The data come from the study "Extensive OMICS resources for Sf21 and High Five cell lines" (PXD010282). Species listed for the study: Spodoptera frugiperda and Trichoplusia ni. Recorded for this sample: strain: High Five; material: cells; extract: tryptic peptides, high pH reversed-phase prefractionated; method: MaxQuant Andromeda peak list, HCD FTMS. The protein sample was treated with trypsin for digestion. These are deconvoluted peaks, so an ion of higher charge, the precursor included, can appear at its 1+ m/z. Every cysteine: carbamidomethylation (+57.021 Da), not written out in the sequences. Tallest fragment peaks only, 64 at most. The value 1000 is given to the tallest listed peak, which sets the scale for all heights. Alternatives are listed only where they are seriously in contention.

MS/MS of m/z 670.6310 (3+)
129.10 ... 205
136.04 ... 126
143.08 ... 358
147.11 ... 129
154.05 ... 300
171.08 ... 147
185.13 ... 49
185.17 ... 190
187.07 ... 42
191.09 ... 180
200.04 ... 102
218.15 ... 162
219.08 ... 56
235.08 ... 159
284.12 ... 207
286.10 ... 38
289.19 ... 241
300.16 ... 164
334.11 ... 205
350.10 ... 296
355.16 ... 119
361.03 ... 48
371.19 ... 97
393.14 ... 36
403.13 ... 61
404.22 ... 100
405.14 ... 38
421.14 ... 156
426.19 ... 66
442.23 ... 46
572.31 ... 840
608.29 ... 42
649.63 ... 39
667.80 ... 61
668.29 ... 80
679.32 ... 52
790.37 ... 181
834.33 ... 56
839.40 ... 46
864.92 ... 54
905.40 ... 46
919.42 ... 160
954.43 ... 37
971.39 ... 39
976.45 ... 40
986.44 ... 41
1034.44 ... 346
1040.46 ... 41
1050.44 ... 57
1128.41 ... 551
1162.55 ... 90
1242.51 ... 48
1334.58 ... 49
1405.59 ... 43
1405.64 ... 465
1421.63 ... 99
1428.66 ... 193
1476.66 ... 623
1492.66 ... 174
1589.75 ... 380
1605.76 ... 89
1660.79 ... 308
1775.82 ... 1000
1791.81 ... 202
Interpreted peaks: 129.10 -> y1-H2O; 143.08 -> AA internal; 147.11 -> y1; 171.08 -> b2-CH4SO; 185.13 -> AL internal; 187.07 -> DA internal; 191.09 -> SM-CO internal; 218.15 -> y2; 219.08 -> SM internal; 235.08 -> b2; 284.12 -> PAD internal; 286.10 -> b3-CH4SO; 289.19 -> y3; 300.16 -> DAL internal; 334.11 -> M(+15.99)DA internal; 350.10 -> b3; 355.16 -> PADA internal; 371.19 -> DALA internal; 393.14 -> a4; 403.13 -> b4-H2O; 404.22 -> y4; 421.14 -> b4; 572.31 -> y6; 667.80 -> y13²⁺; 790.37 -> y8; 919.42 -> y9; 976.45 -> b10; 1034.44 -> y10; 1162.55 -> y11; 1334.58 -> y13; 1405.64 -> y14; 1476.66 -> y15; 1589.75 -> y16; 1660.79 -> y17; 1775.82 -> y18
Possible identities:
1. SM(+15.99)DALAAGDKDESMPADAAK	0.99
Mods: oxidation on M2 | Formula: C80H132N22O34S2 | Precursor mass error: -0.3 ppm | Cleavages seen: 15 of 19 | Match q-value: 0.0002 | Taxon: Trichoplusia ni | Precursor neutral mass: 2008.871 Da | Residues the ladder does not order: S1-M2, G8-D9, S13-M14, P15-A16